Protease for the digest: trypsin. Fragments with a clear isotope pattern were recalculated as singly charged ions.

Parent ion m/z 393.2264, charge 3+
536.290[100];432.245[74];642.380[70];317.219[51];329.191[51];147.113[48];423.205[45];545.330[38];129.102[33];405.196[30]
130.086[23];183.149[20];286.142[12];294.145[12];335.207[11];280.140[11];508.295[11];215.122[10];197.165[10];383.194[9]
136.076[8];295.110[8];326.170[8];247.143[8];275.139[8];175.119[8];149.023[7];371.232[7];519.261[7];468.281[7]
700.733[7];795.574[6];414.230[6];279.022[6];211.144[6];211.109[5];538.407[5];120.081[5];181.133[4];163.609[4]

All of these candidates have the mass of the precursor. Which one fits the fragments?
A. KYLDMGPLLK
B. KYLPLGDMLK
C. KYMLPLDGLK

C (KYMLPLDGLK). For the b and y ions, the match counts are 1 for A, 1 for B and 7 for C.

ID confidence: 0.99
Peak assignments: 129.102 [y1-H2O], 130.086 [y1-NH3], 136.076 [immonium Y], 147.113 [y1], 183.149 [internal-LP-CO], 211.144 [internal-LP], 275.139 [b2-NH3], 286.142 [internal-LDG], 295.110 [internal-YM], 317.219 [y3], 326.170 [internal-PLD], 383.194 [internal-PLDG], 405.196 [b3-H2O], 414.230 [y4-H2O], 423.205 [b3], 432.245 [y4], 508.295 [a4], 519.261 [b4-NH3], 536.290 [b4], 545.330 [y5], 642.380 [y6]